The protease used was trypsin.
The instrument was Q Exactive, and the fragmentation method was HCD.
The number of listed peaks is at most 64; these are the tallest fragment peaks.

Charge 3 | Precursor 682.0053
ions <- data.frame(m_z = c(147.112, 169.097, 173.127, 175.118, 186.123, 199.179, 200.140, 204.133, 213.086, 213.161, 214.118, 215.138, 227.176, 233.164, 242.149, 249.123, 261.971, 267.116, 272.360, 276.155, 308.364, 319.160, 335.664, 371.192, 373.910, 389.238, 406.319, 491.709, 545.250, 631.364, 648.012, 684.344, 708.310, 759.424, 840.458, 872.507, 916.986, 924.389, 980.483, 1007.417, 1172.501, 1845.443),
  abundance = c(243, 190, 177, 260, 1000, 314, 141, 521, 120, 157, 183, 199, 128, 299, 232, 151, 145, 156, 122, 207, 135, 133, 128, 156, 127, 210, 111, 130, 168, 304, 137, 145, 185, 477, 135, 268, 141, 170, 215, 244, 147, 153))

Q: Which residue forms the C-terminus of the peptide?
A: K (lysine).

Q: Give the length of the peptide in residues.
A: The peptide is 17 residues long.

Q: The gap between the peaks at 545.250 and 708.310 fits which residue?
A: It works out to 163.060, which fits tyrosine (Y) (residue mass 163.063).

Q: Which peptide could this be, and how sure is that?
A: ARADMYSETFIQEIIEK
How sure: 0.99
Could also be: none close

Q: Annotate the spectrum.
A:
y1: 147.112
y2: 276.155
y3: 389.238
y5: 631.364
y6: 759.424
y7: 872.507
b5: 545.250
b6: 708.310
b8: 924.389
b10: 1172.501
b9-H2O: 1007.417
int. IQE: 371.192

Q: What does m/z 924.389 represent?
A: Ion: b8. m/z: 924.389. Corresponds to the first 8 residues (ARADMYSE), charge 1+.

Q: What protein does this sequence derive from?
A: glutathione transferase (TRIADDRAFT_63817, B3RU76, Trichoplax adhaerens), residues 86 to 102.

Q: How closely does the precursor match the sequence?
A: The error is -2.1 ppm, given a calculated m/z of 682.0067.

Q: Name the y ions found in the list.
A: y1, y2, y3, y5, y6 and y7.